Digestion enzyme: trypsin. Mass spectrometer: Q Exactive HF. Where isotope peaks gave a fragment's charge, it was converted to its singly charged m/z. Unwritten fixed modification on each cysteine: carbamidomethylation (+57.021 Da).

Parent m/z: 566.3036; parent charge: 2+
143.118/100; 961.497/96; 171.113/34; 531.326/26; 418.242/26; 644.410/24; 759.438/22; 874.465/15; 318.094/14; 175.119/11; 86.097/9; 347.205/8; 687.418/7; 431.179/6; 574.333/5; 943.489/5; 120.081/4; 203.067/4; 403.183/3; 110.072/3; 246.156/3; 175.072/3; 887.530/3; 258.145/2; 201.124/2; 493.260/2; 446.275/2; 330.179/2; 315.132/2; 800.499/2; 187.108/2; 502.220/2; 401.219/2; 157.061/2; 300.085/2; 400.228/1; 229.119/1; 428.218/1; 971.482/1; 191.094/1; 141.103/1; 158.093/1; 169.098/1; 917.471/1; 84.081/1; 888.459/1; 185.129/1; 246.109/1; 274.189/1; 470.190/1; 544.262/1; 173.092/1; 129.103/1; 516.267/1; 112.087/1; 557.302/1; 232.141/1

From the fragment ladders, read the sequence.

The 2+ precursor ion, m/z 566.3036, has neutral mass 1130.593 Da.

y ions read from the C-terminal end; the starting point is water plus a proton (19.018):
y1 175.119: +156.101 = R
y2 246.156: +71.037 = A
y3 347.205: +101.049 = T
y4 418.242: +71.037 = A
y5 531.326: +113.084 = L/I
y6 644.410: +113.084 = L/I
y7 759.438: +115.028 = D
y8 874.465: +115.027 = D
y9 961.497: +87.032 = S
Last y -> MH+ (whole peptide): 170.10 = perhaps A + V, or G + L/I (order unknown)

The b series is read from the N-terminus and starts from a proton (1.007):
b2 171.113: +170.106 = perhaps A + V, or G + L/I (order unknown)
b3 258.145: +87.032 = S

These steps get as far as [170.106]SDDLLATAR, leaving the gaps open. Any L could be I.

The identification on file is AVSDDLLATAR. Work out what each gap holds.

- AV: calculated 170.106, observed 170.106
The peptide's calculated mass is 1130.593 Da.

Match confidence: confident, 99%
Fragment annotation: 86.097 imm(L/I); 112.087 imm(R-NH3); 143.118 a2; 158.093 y1-NH3; 169.098 int VS-H2O; 171.113 b2; 173.092 int AT; 175.072 int SD-CO; 175.119 y1; 185.129 int LA; 187.108 int VS; 201.124 int DL-CO; 203.067 int SD; 229.119 int DL; 246.156 y2; 258.145 b3; 300.085 int SDD-H2O; 318.094 int SDD; 330.179 y3-NH3; 347.205 y3; 400.228 y4-H2O; 401.219 y4-NH3; 418.242 y4; 431.179 int SDDL; 470.190 b5-H2O; 531.326 y5; 557.302 prec-H2O 2+; 644.410 y6; 759.438 y7; 874.465 y8; 943.489 y9-H2O; 961.497 y9